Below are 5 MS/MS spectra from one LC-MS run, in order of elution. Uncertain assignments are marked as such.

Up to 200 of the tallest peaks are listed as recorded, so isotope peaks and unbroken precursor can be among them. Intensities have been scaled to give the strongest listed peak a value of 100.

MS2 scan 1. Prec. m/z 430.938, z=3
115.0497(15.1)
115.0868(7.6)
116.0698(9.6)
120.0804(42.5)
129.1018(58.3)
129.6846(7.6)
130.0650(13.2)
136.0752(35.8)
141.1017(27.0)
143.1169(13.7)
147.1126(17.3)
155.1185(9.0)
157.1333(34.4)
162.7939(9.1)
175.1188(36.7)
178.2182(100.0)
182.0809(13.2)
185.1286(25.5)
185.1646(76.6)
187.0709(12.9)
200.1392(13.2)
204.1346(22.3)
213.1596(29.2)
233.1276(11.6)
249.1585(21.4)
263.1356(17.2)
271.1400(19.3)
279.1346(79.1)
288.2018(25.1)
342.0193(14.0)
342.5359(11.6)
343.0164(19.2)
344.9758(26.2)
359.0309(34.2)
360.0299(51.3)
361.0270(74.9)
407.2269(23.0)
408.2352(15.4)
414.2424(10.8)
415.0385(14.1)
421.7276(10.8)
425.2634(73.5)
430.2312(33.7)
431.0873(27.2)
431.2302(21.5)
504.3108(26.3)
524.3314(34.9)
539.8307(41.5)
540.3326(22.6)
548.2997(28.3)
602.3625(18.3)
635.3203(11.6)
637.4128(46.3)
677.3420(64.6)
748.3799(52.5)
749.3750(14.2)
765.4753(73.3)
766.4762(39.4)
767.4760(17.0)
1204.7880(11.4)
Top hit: VLAK[GG]QLVHLR
Match probability: 99%
Monoisotopic mass: 1289.7932 Da; Protein: Charged multivesicular body protein 2b (CHMP2B, Q9UQN3); Protein's organism: Homo sapiens; Order taken from the database: V1-L2
Annotation:
185.1646 → a2
425.2634 → y3
765.4753 → y6
637.4128 → y5
539.8307 → y8++
766.4762 → y6 isotope
175.1188 → y1
524.3314 → y4
213.1596 → b2
504.3108 → y7++
288.2018 → y2
540.3326 → y8++ isotope
767.4760 → y6 2nd isotope
408.2352 → y3-NH3

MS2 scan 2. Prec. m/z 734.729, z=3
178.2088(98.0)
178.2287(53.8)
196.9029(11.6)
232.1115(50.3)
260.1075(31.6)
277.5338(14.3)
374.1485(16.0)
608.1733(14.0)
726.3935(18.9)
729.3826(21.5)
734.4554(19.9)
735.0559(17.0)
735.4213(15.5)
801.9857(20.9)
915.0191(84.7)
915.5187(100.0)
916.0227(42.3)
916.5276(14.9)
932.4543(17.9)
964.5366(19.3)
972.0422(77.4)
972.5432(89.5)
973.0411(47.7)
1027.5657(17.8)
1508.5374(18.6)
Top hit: C[Carbamidomethyl]VNPETK[GG]RPYTVILIER
Match probability: 60%
Could also be: something unlisted - 40%
Annotation:
915.5187 → y14++ isotope
972.5432 → y15++ isotope
915.0191 → y14++
972.0422 → y15++
232.1115 → a2
973.0411 → y15++ 2nd isotope
916.0227 → y14++ 2nd isotope
260.1075 → b2
726.3935 → int PETK[GG]R
374.1485 → b3
916.5276 → y14++ 3rd isotope

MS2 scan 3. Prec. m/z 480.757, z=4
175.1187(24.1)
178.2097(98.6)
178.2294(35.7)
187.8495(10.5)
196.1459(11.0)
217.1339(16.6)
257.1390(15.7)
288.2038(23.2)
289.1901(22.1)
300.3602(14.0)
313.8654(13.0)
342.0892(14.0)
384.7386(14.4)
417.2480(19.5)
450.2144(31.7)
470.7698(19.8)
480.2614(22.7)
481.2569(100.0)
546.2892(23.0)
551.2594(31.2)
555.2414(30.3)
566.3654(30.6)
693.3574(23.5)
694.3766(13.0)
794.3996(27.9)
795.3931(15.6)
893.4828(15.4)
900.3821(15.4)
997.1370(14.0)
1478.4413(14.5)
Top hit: EGKEEIVK[GG]VTFEELR
Match probability: 90%
Could also be: EGK[GG]EEIVKVTFEELR - 10%
Monoisotopic mass: 1919.0000 Da; Protein: Acetoacetyl-CoA synthetase (AACS, Q86V21); Protein's organism: Homo sapiens; Order taken from the database: E1-K8
Annotation for the leading candidate:
555.2414 → b5-H2O
794.3996 → y6
175.1187 → y1
693.3574 → y5
288.2038 → y2
546.2892 → y4
417.2480 → y3
893.4828 → y7

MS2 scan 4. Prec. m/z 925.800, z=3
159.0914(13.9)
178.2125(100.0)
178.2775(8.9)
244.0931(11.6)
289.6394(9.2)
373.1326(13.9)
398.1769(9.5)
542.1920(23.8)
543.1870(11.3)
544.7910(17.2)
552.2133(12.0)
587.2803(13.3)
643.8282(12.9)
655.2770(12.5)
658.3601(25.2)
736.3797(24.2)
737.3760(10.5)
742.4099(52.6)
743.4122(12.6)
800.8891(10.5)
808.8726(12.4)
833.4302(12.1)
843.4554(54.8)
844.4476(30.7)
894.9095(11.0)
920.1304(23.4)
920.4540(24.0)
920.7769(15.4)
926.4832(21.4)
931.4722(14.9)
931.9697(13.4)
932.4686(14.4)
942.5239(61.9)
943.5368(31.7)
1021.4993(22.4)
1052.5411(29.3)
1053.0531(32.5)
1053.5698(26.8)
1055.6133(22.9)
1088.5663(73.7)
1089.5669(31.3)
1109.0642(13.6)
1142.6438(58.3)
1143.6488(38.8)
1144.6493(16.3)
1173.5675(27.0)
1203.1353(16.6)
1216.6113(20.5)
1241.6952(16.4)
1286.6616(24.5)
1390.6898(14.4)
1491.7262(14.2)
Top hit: QDEWIK[GG]FDDDKVSIVTPEDILR
Match probability: 70%
Could also be: QDEWIKFDDDK[GG]VSIVTPEDILR - 20%
Protein: Ubiquitin carboxyl-terminal hydrolase 14 (USP14, P54578); Protein's organism: Homo sapiens
Annotation for the leading candidate:
942.5239 → y8
1142.6438 → y10
843.4554 → y7
742.4099 → y6
1143.6488 → y10 isotope
1052.5411 → y17++
542.1920 → b4-NH3
920.1304 → parent-NH3+++
1055.6133 → y9
1241.6952 → y11
1144.6493 → y10 2nd isotope
931.4722 → y16++
932.4686 → y16++ 2nd isotope
159.0914 → imm(W)
373.1326 → b3
931.9697 → y16++ isotope
743.4122 → y6 isotope
655.2770 → b5-NH3
808.8726 → b12-NH3++
244.0931 → b2

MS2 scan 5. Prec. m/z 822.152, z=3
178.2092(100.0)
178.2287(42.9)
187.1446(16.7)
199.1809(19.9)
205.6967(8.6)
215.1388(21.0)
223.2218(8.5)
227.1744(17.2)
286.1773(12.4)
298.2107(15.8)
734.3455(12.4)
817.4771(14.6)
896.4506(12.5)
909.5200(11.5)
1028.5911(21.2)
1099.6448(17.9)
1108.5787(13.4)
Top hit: TLALIKPDAISK[GG]AGEIIEIINK
Match probability: 45%
Could also be: TLALIK[GG]PDAISKAGEIIEIINK - 15%; something unlisted - 40%
Annotation for the leading candidate:
1028.5911 → y9
215.1388 → b2
1099.6448 → y10
187.1446 → a2
298.2107 → int LAL
286.1773 → b3

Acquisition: The sample was obtained from Homo sapiens. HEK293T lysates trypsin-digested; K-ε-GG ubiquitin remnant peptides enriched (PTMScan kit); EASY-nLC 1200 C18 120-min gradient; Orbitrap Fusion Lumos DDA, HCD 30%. Conditions of this sample: strain: HEK293T; material: cells; genotype: mysterin wild type overexpression; extract: K-ε-GG ubiquitin remnant peptide enrichment. Enzymatic digestion was performed using trypsin. Acquisition details: instrument Orbitrap Fusion Lumos, fragmentation HCD.